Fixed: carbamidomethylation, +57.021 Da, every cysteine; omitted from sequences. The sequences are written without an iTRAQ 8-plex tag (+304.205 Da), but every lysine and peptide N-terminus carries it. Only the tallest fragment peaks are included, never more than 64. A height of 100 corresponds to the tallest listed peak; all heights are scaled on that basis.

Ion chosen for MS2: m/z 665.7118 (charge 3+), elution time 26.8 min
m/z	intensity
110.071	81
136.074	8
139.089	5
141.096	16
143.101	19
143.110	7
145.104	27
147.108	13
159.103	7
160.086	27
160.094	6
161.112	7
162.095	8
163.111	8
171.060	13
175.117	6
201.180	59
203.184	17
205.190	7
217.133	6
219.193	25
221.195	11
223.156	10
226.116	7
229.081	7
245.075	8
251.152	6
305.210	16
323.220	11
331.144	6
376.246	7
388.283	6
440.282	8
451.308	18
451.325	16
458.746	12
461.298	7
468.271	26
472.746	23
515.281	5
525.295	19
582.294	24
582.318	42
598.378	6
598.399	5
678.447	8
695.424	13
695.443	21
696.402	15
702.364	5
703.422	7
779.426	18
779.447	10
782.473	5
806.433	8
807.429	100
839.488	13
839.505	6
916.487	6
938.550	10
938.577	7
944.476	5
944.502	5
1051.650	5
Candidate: YGGPQHIVGSPFK [high, 99%]
Modified residues: only the fixed ones | Molecular formula: C79[13C]14H143N23[15N]2O23 | Theoretical neutral mass: 1994.1199 Da | Precursor error: -3.2 ppm | Share of listed intensity explained: 46% | Bonds covered: 11 of 12 | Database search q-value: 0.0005 | Protein match: Filamin-C (Flnc, Q8VHX6)
Identified fragments:
807.429: b5
110.071: imm. H
582.318: b3
468.271: b1
472.746: b6(2+)
695.443: y3
525.295: b2
451.325: y1
305.210: tag ion
839.488: y5
938.550: y6
223.156: int. HI-28
136.074: imm. Y
440.282: a1
226.116: int. PQ
251.152: int. HI
916.487: a6
598.378: y2
782.473: y4
944.502: b6
1051.650: y7

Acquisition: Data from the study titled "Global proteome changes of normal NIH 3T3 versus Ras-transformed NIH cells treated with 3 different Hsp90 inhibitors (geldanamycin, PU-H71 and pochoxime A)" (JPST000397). The sample derives from Mus musculus. Sample details: material: cultured fibroblast cells; time: 24 h treatment; medium: DMEM with 10% fetal bovine serum; mixed in run: normal NIH-3T3 and Ras-transformed NIH-3T3 cells treated with vehicle (DMSO), geldanamycin, PU-H71 or pochoxime A. Protease for the digest: trypsin. Spectra were acquired on TripleTOF 5600.